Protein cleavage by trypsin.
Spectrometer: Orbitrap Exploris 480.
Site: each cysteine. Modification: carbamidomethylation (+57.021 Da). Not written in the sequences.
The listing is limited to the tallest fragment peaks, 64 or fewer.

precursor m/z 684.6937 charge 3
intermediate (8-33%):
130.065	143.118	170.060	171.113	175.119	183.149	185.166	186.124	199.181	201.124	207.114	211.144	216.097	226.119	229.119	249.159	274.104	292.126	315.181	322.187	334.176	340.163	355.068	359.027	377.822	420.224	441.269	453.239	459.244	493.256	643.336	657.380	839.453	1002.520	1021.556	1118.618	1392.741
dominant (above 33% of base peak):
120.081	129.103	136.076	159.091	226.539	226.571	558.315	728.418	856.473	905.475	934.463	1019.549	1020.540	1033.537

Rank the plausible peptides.
#1 GKFSQLSDAVYQAVVHFR (0.99)

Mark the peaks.
175.12 is y(1) +R; 322.19 is y(2) +F; 459.24 is y(3) +H; 558.32 is y(4) +V; 657.38 is y(5) +V; 728.42 is y(6) +A; 856.47 is y(7) +Q; 1019.55 is y(8) +Y; 1118.62 is y(9) +V; 186.12 is b(2) +GK; 420.22 is b(4) +FS; 934.46 is b(9); 1033.54 is b(10) +V; 839.45 is y(7)-NH3; 1002.52 is y(8)-NH3; 315.18 is b(3)-H2O; 143.12 is internal AV-CO; 171.11 is internal AV; 201.12 is internal LS; 216.10 is internal SQ; 274.10 is internal SDA; 334.18 is internal AVY; 120.08 is F immonium; 136.08 is Y immonium

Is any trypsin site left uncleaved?
Missed sites: 1, after K2.

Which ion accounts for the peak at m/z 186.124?
m/z 186.124 represents b(2), namely the first 2 residues (GK), charge 1+.

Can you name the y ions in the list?
y1, y2, y3, y4, y5, y6, y7, y8 and y9.